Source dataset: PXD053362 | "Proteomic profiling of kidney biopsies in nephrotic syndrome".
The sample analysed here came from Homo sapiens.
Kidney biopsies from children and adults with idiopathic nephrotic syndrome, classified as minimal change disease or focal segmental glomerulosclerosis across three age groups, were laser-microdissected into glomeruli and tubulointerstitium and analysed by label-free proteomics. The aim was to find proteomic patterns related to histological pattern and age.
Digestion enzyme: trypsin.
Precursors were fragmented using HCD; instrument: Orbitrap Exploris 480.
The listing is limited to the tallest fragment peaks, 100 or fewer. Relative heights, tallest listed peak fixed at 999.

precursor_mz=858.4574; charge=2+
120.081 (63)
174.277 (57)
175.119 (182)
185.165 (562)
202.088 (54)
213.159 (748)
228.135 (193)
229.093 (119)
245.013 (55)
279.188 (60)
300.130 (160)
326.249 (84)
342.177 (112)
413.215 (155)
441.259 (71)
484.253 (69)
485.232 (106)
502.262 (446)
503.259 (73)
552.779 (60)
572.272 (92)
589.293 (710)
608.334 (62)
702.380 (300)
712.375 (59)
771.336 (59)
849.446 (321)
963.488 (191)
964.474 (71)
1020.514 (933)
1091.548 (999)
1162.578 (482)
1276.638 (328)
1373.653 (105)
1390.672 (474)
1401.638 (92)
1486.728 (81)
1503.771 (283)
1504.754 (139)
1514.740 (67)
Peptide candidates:
#1 IVINNAAGNFISPTER	99%
Mods: none | Formula: C75H122N22O24 | Calculated mass: 1714.9002 Da | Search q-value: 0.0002 | Source protein: 2,4-dienoyl-CoA reductase [(3E)-enoyl-CoA-producing], mitochondrial (DECR1, Q16698) | Location: 140-155 | Measured neutral mass: 1714.900 Da | Order taken from the database: I1-V2, P13-E15
Fragment assignments:
175.119 y(1)
502.262 y(4)
589.293 y(5)
702.380 y(6)
849.446 y(7)
963.488 y(8)
1020.514 y(9)
1091.548 y(10)
1162.578 y(11)
1276.638 y(12)
1390.672 y(13)
1503.771 y(14)
213.159 b(2)
326.249 b(3)
484.253 y(4)-H2O
485.232 y(4)-NH3
572.272 y(5)-NH3
1373.653 y(13)-NH3
1486.728 y(14)-NH3
608.334 b(6)-NH3
185.165 a(2)
228.135 internal IN
229.093 internal NN
300.130 internal NNA
342.177 internal INN
413.215 internal INNA
120.081 imm(F)